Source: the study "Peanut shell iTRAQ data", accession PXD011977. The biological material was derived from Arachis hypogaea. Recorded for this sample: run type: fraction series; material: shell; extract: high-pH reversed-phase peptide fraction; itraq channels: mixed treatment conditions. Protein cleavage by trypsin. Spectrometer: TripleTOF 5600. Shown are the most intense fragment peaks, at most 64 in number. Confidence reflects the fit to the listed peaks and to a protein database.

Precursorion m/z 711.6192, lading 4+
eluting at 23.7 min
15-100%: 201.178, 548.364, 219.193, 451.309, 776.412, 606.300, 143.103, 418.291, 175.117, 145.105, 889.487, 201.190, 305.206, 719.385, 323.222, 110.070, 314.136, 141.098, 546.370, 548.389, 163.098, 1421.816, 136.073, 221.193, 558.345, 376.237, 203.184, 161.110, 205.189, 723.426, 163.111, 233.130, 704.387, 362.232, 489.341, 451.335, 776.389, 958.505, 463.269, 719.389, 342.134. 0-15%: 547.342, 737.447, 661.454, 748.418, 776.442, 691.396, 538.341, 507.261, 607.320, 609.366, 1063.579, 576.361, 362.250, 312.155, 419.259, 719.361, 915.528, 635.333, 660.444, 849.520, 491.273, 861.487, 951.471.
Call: (itraq8)-GEDLGLSSGSSGQWNSQSTLPK(itraq8)
Est. probability: 90%
Calculated monoisotopic mass: 2842.4558 Da; Mass error: -2.9 ppm; Intensity explained: 26%; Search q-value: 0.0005; Observed mass: 2842.448 Da
Fragment matches:
| m/z | ion |
|---|---|
| 362.232 | b(1) |
| 451.309 | y(1) |
| 491.273 | b(2) |
| 548.364 | y(2) |
| 606.300 | b(3) |
| 661.454 | y(3) |
| 719.389 | b(4) |
| 776.412 | b(5) |
| 849.520 | y(5) |
| 861.487 | a(6) |
| 889.487 | b(6) |
| 958.505 | b(7)-H2O |